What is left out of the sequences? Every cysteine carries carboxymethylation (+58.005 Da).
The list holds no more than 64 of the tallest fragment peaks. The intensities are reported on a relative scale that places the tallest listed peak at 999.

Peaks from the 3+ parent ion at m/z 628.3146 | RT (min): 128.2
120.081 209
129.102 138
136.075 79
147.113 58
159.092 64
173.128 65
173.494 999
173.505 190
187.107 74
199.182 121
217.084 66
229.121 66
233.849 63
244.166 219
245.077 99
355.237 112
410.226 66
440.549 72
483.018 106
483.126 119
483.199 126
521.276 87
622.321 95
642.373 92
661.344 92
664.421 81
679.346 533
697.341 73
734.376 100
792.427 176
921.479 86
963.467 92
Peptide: LIQFCAIDELGTNYPK
Certainty: 0.99
Chemical formula: C85H131N19O27S
Matched intensity: 41%
Bond coverage: 8 of 15
Species: Homo sapiens
Precursor neutral mass: 1881.922 Da
Ion assignments: 147.113 (y1) | 244.166 (y2) | 521.276 (y4) | 622.321 (y5) | 679.346 (y6) | 792.427 (y7) | 921.479 (y8) | 355.237 (b3) | 129.102 (y1-H2O) | 199.182 (a2) | 120.081 (immonium F) | 136.075 (immonium Y)

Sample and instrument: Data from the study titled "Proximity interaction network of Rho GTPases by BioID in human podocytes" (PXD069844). The biological material was derived from Homo sapiens. The sample: material: immortalized podocytes, streptavidin pulldown; treatment: BioID bait Cdc42; genotype: wild type. The proteins were cleaved with trypsin. Acquisition was done on Orbitrap Fusion.